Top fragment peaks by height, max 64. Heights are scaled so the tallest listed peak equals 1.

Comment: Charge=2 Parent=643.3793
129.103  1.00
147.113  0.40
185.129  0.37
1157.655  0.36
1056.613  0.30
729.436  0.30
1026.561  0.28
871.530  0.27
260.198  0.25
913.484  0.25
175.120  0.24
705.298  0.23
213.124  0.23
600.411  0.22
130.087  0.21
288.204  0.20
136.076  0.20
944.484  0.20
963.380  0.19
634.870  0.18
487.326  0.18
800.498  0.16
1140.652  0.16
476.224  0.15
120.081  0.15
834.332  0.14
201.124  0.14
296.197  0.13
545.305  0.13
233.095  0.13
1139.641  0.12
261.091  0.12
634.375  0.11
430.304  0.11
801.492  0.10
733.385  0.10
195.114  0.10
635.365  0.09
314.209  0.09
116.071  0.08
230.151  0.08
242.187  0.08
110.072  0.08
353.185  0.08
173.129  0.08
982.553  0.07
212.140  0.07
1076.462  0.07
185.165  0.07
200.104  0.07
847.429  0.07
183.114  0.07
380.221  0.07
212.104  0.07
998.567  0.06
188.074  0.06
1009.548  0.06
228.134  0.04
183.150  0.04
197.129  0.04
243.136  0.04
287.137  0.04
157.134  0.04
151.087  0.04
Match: KTGQAAELGGLLK (confidence 0.99)
PTMs: none
Calculated monoisotopic mass: 1284.7402 Da
Share of listed intensity explained: 53%
Protein: 26S proteasome non-ATPase regulatory subunit 11 (PSMD11, O00231)
Location: 59-71
Species: Homo sapiens
Neutral mass: 1284.744 Da
Stretches of unproven order: G3-Q4, A6-E7
Fragment ions: 129.103 is y1-H2O, 130.087 is y1-NH3, 147.113 is y1, 212.140 is b2-H2O, 213.124 is b2-NH3, 228.134 is internal-LGG, 230.151 is b2, 242.187 is y2-H2O, 260.198 is y2, 287.137 is internal-TGQ, 430.304 is y4, 487.326 is y5, 600.411 is y6, 634.375 is precursor-H2O 2+, 634.870 is precursor-NH3 2+, 800.498 is y8, 871.530 is y9, 913.484 is b10, 982.553 is y10-NH3, 998.567 is a11, 1026.561 is b11, 1056.613 is y11, 1139.641 is b12, 1140.652 is b12 13C, 1157.655 is y12

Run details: Sample origin: Homo sapiens. The method of fragmentation was HCD.